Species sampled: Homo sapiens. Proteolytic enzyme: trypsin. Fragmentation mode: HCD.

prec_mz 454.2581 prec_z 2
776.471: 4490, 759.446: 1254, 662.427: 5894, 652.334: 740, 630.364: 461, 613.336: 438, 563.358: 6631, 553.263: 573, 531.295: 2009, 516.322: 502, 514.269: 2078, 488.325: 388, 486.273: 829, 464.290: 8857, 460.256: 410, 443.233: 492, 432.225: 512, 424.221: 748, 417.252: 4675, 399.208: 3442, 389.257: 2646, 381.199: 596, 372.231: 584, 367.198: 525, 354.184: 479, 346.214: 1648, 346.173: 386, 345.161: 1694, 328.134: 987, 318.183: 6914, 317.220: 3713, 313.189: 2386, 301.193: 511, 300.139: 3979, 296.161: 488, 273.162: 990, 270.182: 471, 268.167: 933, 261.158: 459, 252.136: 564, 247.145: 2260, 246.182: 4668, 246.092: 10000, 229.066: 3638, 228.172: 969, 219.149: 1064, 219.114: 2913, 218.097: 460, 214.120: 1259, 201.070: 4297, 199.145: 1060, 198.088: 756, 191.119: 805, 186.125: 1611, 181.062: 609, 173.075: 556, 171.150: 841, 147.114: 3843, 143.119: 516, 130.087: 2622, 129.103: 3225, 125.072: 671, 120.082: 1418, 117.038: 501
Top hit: MNVVFAVK
Estimated confidence: high, 99%
Modifications: none
Explained intensity: 73%
Cleavages seen: 7 of 7
Protein's organism: Homo sapiens
Neutral mass: 906.502 Da
Peak annotations: 120.08 immonium F; 129.10 y1-H2O; 130.09 y1-NH3; 147.11 y1; 171.15 VV-CO internal; 186.13 NV-CO internal; 191.12 FA-CO internal; 199.15 VV internal; 214.12 NV internal; 218.10 a2; 219.11 FA internal; 219.15 VF-CO internal; 228.17 y2-H2O; 229.07 b2-NH3; 246.09 b2; 246.18 y2; 247.15 VF internal; 313.19 NVV internal; 317.22 y3; 318.18 VFA internal; 328.13 b3-NH3; 345.16 b3; 346.21 VVF internal; 417.25 VVFA internal; 460.26 NVVF internal; 464.29 y4; 563.36 y5; 662.43 y6; 759.45 y7-NH3; 776.47 y7